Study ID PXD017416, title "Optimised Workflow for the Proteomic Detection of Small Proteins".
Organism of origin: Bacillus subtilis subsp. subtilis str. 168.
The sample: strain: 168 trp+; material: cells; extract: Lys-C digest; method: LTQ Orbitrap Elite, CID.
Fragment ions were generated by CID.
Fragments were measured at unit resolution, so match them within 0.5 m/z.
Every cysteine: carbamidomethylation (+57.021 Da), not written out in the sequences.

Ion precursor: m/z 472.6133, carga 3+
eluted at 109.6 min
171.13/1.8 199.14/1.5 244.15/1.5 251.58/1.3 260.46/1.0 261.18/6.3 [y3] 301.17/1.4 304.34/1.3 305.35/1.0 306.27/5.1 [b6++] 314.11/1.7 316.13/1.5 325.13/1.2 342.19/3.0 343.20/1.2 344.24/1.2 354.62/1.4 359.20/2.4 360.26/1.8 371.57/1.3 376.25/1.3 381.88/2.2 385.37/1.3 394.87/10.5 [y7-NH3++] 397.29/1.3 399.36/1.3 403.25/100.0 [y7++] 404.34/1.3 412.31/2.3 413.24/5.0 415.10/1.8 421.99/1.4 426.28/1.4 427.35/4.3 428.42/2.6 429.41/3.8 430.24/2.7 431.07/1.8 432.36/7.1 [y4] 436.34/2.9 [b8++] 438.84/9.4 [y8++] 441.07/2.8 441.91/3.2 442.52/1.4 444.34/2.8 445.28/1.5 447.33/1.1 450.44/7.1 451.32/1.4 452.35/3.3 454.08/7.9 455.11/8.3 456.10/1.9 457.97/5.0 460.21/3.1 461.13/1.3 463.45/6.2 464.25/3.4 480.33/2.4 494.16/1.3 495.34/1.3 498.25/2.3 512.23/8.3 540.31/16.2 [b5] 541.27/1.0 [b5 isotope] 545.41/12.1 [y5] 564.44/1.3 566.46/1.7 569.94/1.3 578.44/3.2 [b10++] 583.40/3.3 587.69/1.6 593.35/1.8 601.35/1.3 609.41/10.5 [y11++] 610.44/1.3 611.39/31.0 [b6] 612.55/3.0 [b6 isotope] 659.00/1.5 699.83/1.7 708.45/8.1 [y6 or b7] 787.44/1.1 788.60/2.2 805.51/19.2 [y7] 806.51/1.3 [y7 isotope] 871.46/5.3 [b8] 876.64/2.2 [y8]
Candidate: VVDLLAPYIK[+43.0058]GGK (confidence 90%)
Molecular formula: C66H110N16O18 | Species: Bacillus subtilis | Neutral mass: 1414.818 Da | Residues the ladder does not order: D3-L5, P7-Y8, G11-K13